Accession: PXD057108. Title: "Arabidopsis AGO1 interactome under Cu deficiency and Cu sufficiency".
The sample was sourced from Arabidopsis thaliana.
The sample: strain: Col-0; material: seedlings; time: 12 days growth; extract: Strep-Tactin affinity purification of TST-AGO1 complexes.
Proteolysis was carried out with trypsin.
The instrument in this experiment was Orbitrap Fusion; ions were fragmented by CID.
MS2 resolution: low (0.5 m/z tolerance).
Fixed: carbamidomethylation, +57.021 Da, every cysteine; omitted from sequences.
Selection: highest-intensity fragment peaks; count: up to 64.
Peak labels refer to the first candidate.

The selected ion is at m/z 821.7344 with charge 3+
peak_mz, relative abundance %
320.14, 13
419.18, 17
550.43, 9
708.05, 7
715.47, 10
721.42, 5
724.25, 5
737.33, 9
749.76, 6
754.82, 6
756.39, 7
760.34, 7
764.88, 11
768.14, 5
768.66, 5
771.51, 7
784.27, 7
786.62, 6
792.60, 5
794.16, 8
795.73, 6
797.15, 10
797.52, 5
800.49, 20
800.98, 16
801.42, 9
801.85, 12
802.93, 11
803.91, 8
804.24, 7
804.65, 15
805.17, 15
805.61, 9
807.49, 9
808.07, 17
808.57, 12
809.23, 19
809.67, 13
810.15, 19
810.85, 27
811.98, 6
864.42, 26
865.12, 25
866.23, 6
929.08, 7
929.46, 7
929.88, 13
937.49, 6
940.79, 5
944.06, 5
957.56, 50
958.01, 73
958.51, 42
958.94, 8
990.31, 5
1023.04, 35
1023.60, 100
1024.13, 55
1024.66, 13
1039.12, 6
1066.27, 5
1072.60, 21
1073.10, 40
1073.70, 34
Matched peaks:
771.51  y6
800.49  y14++
929.08  y17++
957.56  y18++
1023.04  y19++
1072.60  y20++
320.14  b3
419.18  b4
550.43  b5
864.42  b9 or y16++
Putative IDs:
#1 DGFVMGEGAGVLVMESLEHAMKR (prob. 0.90)
Modifications: none; Chemical formula: C105H171N29O33S3; Calculated mass: 2462.1756 Da; Precursor mass error: +2.3 ppm; Explained intensity: 20%; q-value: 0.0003; Order not fixed by the main ion series: D1-F3, E7-A9, G10-L17, E18-R23